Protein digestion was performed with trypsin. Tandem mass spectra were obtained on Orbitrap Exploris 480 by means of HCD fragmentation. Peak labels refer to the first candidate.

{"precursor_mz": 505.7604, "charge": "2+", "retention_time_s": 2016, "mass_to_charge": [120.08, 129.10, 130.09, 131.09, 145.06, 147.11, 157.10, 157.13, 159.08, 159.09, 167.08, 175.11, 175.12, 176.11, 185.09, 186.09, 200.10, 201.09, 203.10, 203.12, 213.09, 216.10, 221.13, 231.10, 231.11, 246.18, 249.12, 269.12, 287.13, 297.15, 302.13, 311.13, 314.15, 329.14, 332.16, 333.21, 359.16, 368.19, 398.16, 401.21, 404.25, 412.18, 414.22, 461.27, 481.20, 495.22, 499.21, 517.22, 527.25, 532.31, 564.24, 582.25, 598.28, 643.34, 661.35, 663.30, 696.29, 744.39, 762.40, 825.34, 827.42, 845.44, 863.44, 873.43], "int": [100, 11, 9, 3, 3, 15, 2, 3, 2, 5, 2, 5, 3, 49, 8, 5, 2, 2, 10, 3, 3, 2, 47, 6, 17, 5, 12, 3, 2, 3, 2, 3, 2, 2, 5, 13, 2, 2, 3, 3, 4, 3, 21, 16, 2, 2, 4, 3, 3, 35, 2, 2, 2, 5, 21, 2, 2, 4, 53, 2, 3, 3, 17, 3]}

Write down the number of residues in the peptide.
10 residues long.

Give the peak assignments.
- 147.11: y(1)
- 246.18: y(2)
- 333.21: y(3)
- 404.25: y(4)
- 461.27: y(5)
- 532.31: y(6)
- 661.35: y(7)
- 762.40: y(8)
- 863.44: y(9)
- 249.12: b(2)
- 129.10: y(1)-H2O
- 130.09: y(1)-NH3
- 643.34: y(7)-H2O
- 744.39: y(8)-H2O
- 845.44: y(9)-H2O
- 231.11: b(2)-H2O
- 332.16: b(3)-H2O
- 221.13: a(2)
- 159.08: int AS
- 175.11: int TT-CO
- 185.09: int TT-H2O
- 200.10: int AGA
- 201.09: int EA
- 203.10: int TT
- 213.09: int TE-H2O
- 216.10: int GAS
- 231.10: int TE
- 287.13: int AGAS
- 302.13: int TEA
- 329.14: int EAGA
- 359.16: int TEAG
- 120.08: imm(F)

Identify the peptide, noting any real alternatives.
FTTEAGASVK (0.99)